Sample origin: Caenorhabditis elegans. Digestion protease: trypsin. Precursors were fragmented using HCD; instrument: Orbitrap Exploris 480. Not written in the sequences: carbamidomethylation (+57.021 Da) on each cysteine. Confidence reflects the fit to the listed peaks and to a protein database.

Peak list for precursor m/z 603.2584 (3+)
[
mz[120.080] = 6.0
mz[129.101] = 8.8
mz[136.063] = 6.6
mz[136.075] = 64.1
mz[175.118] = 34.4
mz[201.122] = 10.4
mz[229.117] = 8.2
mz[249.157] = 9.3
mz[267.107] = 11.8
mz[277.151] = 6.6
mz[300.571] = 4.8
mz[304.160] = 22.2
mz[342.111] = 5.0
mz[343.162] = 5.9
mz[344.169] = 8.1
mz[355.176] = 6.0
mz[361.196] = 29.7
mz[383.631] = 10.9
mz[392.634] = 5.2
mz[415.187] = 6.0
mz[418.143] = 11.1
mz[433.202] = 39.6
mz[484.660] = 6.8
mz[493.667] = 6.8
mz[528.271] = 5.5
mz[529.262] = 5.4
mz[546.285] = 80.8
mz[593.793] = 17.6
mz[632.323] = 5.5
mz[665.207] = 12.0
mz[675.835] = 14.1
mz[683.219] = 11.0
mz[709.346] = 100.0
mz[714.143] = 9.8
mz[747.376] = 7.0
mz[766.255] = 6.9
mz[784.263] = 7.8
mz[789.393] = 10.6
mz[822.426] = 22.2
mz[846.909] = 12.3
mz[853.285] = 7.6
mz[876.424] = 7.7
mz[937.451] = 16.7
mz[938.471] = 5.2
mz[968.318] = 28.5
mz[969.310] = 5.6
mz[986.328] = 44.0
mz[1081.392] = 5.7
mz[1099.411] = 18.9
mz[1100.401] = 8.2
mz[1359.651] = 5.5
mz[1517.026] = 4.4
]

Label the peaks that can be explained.
m/z 175.12: y1
m/z 304.16: y2
m/z 433.20: y3
m/z 546.29: y4
m/z 709.35: y5
m/z 355.18: y5^2+
m/z 822.43: y6
m/z 937.45: y7
m/z 267.11: b2
m/z 683.22: b6
m/z 342.11: b6^2+
m/z 784.26: b7
m/z 392.63: b7^2+
m/z 986.33: b9
m/z 493.67: b9^2+
m/z 1099.41: b10
m/z 415.19: y3-H2O
m/z 528.27: y4-H2O
m/z 529.26: y4-NH3
m/z 665.21: b6-H2O
m/z 766.26: b7-H2O
m/z 383.63: b7-H2O^2+
m/z 853.29: b8-H2O
m/z 968.32: b9-H2O
m/z 969.31: b9-NH3
m/z 484.66: b9-H2O^2+
m/z 1081.39: b10-H2O
m/z 201.12: DL-CO internal
m/z 229.12: DL internal
m/z 249.16: LY-CO internal
m/z 277.15: LY internal
m/z 136.08: Y immonium

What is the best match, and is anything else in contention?
EHN[Deamidated]GEDTSDLYLEER (prob. 95%)

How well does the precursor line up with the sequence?
We calculate m/z 603.2587, so the error is -0.6 ppm.

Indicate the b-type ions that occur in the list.
b2, b6, b7, b9 and b10.

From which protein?
Importin N-terminal domain-containing protein (xpo-1, Q23089), residues 1037 to 1051.

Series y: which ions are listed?
y1, y2, y3, y4, y5, y6 and y7.